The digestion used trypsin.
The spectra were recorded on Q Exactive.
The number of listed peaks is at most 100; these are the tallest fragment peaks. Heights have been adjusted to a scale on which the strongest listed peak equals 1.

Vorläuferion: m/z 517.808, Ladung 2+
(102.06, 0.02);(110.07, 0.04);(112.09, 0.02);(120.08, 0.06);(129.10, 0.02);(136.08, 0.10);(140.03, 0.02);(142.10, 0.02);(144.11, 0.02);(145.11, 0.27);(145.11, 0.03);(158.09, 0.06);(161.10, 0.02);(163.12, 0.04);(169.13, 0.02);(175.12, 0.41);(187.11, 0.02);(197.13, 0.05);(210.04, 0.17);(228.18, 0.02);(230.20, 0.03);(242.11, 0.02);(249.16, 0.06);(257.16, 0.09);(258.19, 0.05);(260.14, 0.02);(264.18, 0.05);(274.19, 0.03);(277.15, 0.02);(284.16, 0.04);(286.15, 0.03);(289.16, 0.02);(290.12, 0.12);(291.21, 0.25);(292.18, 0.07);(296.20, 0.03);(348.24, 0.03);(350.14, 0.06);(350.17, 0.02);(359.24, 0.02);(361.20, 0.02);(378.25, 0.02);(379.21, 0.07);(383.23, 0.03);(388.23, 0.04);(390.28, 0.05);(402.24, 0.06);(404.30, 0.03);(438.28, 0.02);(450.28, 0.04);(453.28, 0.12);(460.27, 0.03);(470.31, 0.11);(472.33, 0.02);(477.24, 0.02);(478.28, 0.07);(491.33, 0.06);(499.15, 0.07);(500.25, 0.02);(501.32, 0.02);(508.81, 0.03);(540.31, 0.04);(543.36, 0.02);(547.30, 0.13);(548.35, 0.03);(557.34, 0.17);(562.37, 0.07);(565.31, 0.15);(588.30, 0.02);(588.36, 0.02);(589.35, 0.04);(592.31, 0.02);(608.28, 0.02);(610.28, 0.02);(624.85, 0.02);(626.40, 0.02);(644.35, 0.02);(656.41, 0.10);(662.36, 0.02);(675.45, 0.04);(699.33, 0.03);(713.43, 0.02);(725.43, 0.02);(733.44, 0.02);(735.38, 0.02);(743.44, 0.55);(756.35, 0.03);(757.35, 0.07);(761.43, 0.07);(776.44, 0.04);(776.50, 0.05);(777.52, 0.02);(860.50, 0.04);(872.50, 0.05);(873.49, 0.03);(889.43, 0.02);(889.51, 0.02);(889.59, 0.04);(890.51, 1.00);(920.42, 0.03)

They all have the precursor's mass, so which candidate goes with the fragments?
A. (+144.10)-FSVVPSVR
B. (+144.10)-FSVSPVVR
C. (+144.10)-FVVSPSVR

B ((+144.10)-FSVSPVVR).

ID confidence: near certain, 99%
Explained peaks: 743.44 is y7, 175.12 is y1, 145.11 is intact tag, 557.34 is y5, 565.31 is b4, 547.30 is b4-H2O, 453.28 is y4-NH3, 470.31 is y4, 656.41 is y6, 257.16 is y2-NH3, 292.18 is b1, 761.43 is b6, 478.28 is b3, 379.21 is b2, 158.09 is y1-NH3, 120.08 is Imm-F, 264.18 is a1, 450.28 is a3, 540.31 is y5-NH3, 284.16 is VSP internal, 860.50 is b7, 508.81 is parent-H2O++, 296.20 is PVV internal, 274.19 is y2, 460.27 is b3-H2O, 383.23 is VSPV internal, 644.35 is b5-H2O, 725.43 is y7-H2O, 361.20 is b2-H2O, 733.44 is a6, 112.09 is Imm-R-NH3, 662.36 is b5